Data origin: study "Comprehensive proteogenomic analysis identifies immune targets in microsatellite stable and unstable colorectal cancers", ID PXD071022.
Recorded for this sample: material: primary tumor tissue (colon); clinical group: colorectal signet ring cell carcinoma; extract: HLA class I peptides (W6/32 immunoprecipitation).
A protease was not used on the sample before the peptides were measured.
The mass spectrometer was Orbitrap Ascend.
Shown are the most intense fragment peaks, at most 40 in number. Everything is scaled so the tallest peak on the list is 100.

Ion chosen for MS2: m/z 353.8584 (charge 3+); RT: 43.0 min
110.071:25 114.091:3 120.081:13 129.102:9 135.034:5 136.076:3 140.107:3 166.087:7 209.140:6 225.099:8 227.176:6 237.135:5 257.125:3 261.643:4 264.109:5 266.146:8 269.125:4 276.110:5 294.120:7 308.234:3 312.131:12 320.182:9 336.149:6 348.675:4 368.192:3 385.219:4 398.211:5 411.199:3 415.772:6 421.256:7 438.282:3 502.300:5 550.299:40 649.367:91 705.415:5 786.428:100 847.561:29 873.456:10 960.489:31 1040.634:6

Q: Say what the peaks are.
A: 166.087 y1 +F, 421.256 y3 +RV, 550.299 y4 +E, 649.367 y5 +V, 786.428 y6 +H, 873.456 y7 +S, 960.489 y8 +S, 411.199 b4, 398.211 b7^2 +VER, 209.140 internal-HV-CO, 225.099 internal-SH, 237.135 internal-HV, 294.120 internal-SSH-H2O, 312.131 internal-SSH, 385.219 internal-VER, 110.071 Imm-H, 120.081 Imm-F

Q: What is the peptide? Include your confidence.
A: VSSHVERVF
Reliability: 0.99
Not ruled out: none close

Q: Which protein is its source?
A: AFG2-interacting ribosome maturation factor (AIRIM, Q9NX04), residues 102 to 110.

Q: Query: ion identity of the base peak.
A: That's y6 at m/z 786.428, in other words the last 6 residues (HVERVF), charge 1+.

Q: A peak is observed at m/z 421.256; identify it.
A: m/z 421.256 corresponds to y3, i.e. the last 3 residues (RVF), charge 1+.

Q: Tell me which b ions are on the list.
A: b4 and b7.